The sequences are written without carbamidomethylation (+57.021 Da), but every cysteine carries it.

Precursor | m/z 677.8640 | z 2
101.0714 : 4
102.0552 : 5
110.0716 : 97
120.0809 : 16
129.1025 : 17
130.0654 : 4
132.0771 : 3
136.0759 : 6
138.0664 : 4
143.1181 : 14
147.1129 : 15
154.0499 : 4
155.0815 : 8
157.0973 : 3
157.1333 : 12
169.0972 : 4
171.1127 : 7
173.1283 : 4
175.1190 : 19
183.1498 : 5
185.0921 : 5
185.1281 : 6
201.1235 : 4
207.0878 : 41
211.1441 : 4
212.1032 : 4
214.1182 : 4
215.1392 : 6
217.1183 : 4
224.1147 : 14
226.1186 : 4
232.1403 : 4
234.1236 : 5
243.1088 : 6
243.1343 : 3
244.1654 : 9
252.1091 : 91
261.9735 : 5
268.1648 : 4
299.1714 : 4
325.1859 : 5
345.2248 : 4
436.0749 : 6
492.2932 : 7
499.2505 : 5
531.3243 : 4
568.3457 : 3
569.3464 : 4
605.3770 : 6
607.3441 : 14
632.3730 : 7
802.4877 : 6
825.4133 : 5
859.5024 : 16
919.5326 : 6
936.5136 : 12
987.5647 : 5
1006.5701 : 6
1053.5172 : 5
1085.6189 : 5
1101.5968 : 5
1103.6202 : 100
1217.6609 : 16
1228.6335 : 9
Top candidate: HNPSSNILFLGR - high
Molecular formula: C60H95N19O17; Cleavages seen: 9 of 11; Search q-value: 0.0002; Measured neutral mass: 1353.713 Da; Order not shown by the fragments: S5-I7
Peak labels: 175.12 = y1+ | 232.14 = y2+ | 345.22 = y3+ | 492.29 = y4+ | 605.38 = y5+ | 919.53 = y8+ | 1006.57 = y9+ | 1103.62 = y10+ | 1217.66 = y11+ | 252.11 = b2+ | 1085.62 = y10-H2O+ | 224.11 = a2+ | 143.12 = int(LG-CO) | 157.10 = int(PS-CO) | 171.11 = int(LG) | 185.09 = int(PS) | 212.10 = int(NP) | 499.25 = int(PSSNI) | 110.07 = imm H | 120.08 = imm F

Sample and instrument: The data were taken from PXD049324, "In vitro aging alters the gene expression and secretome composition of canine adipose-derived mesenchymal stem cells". The sample comes from Canis lupus familiaris. Recorded for this sample: strain: adipose-derived mesenchymal stem cells; material: secretome (conditioned culture medium); health: healthy donor; medium: serum-free DMEM low glucose, 48 h; extract: TCA/deoxycholate protein precipitation, trypsin digest. Enzyme: trypsin. MS instrument: Q Exactive Plus.